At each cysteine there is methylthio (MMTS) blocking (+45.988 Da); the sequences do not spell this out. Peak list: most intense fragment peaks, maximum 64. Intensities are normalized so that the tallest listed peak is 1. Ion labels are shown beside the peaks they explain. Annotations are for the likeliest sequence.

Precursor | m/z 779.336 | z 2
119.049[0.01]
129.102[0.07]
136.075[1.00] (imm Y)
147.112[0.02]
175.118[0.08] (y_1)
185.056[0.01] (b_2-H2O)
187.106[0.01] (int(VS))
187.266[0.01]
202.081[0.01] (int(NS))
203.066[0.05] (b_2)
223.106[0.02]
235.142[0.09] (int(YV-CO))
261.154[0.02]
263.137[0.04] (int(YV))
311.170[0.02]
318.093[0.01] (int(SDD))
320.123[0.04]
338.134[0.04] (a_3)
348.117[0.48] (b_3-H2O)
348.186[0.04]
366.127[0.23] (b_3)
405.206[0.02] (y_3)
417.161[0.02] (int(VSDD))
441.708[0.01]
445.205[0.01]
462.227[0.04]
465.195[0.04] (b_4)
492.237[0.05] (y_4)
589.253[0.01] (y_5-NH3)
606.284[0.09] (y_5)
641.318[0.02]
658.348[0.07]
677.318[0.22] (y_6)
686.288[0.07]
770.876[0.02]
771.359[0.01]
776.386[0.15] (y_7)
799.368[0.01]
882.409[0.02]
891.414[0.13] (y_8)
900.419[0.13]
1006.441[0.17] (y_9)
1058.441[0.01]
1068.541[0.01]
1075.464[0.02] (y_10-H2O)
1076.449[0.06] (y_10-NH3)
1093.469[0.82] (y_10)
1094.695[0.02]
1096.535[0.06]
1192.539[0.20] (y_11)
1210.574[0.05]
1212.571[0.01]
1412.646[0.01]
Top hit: DSYVSDDVANSTER [confident, 99%]
Theoretical neutral mass: 1556.6591 Da | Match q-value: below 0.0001 | Measured neutral mass: 1556.657 Da | Order not shown by the fragments: D1-S2, T12-E13
Looks chimeric with: RMGPEDITPVNSNK, charge 2, m/z 779.39; its peaks: y_1 147.112, y_2 261.154, y_3 348.186, y_4 462.227, y_6 658.348, b_6 686.288, b_7 799.368, b_8 900.419, b_10 1096.535

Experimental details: Sample: Saccharomyces cerevisiae. Experimental condition: material: whole cell lysate, affinity pulldown eluate; medium: YPD; time: mid-exponential phase. Protein cleavage by trypsin. Note that the instrument was Q Exactive.